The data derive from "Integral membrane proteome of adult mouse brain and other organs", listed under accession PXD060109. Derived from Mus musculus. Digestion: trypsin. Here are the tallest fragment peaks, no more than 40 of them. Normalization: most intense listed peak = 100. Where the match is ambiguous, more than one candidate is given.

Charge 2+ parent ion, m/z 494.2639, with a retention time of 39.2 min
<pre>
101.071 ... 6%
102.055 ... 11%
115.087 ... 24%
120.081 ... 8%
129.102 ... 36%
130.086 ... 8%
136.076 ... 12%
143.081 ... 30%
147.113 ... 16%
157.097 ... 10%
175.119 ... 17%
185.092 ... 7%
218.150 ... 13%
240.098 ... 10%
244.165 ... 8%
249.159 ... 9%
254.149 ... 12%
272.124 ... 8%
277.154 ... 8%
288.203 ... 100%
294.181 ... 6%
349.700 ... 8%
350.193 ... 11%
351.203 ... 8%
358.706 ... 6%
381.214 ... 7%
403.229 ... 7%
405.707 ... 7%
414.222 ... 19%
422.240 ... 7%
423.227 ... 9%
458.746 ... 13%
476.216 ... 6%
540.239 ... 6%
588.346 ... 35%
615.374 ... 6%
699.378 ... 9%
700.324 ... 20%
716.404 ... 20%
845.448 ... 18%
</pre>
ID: AAEQGKDIR - firm
Modifications: none
Theoretical neutral mass: 986.5145 Da
Mass error: -1.3 ppm
Explained intensity: 64%
Bonds covered: 7 of 8
Protein: Electron transfer flavoprotein-ubiquinone oxidoreductase, mitochondrial (Etfdh, Q921G7)
Position in protein: 90-98
Organism: Mus musculus
Termini: one end was not made by the enzyme
Order taken from the database: G5-K6
Peaks accounted for: 175.119 is y1 | 288.203 is y2 | 403.229 is y3 | 588.346 is y5 | 716.404 is y6 | 358.706 is y6(2+) | 845.448 is y7 | 423.227 is y7(2+) | 458.746 is y8(2+) | 143.081 is b2 | 272.124 is b3 | 700.324 is b7 | 699.378 is y6-NH3 | 349.700 is y6-H2O(2+) | 350.193 is y6-NH3(2+) | 414.222 is y7-H2O(2+) | 115.087 is a2 | 101.071 is Imm-Q | 102.055 is Imm-E